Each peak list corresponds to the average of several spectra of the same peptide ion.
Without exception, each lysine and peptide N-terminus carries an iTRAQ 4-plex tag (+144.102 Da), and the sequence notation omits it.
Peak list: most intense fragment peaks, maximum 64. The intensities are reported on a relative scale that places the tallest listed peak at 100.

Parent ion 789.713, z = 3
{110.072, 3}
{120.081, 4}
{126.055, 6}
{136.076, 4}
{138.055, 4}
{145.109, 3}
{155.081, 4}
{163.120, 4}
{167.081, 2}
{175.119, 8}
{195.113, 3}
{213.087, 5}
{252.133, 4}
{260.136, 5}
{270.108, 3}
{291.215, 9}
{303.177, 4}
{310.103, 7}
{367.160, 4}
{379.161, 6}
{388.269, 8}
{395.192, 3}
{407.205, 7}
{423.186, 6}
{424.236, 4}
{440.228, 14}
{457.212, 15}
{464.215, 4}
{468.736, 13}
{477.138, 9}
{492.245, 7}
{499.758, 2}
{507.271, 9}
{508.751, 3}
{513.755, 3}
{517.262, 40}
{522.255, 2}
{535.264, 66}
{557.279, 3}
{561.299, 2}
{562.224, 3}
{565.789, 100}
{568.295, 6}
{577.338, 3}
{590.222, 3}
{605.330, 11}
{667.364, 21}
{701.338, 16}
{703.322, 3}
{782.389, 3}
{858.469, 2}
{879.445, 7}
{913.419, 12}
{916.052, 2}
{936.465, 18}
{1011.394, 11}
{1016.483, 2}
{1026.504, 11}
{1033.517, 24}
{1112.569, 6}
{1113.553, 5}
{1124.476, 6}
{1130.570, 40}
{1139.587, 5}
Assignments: y(1)+ +R at 175.119, y(2)+ +Q at 303.177, y(4)+ +QH at 568.295, y(5)+ +V at 667.364, y(6)+ +D at 782.389, y(7)+ +P at 879.445, y(8)+ +G at 936.465, y(8)++ at 468.736, y(9)+ +P at 1033.517, y(9)++ at 517.262, y(10)+ +P at 1130.570, y(10)++ at 565.789, b(1)+ +D at 260.136, b(2)+ +F at 407.205, b(3)+ +Q at 535.264, b(7)+ at 1011.394, b(8)+ +L at 1124.476, y(9)-NH3+ at 1016.483, y(9)-NH3++ at 508.751, y(10)-H2O+ at 1112.569, y(10)-NH3+ at 1113.553, y(10)-NH3++ at 557.279, b(5)-H3PO4+ at 701.338, b(7)-H3PO4+ at 913.419, b(8)-H3PO4+ at 1026.504, b(9)-H3PO4+ at 1139.587, a(3)+ at 507.271, int. PG at 155.081, int. PP at 195.113, int. PD at 213.087, int. PPG at 252.133, int. GPD at 270.108, int. PGPD at 367.160, int. PPGPD at 464.215, int. PS(+79.97)PD at 477.138, int. PS(+79.97)PDL at 590.222, imm. H at 110.072, imm. F at 120.081, intact tag at 145.109
Sequences that fit:
1) DFQPS(+79.97)PDLIPPGPDVQHQR	99%
PTMs: phosphorylation on S5
Chemical formula: C99[13C]3H156N28[15N]O34P
Share of listed intensity explained: 79%
Protein: Xin actin-binding repeat-containing protein 1 (Xirp1, O70373)
Location: 328-346
Organism: Mus musculus
Stretches of unproven order: P4-D7, Q16-H17

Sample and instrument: Taxonomy: Mus musculus. Precursors were fragmented using HCD.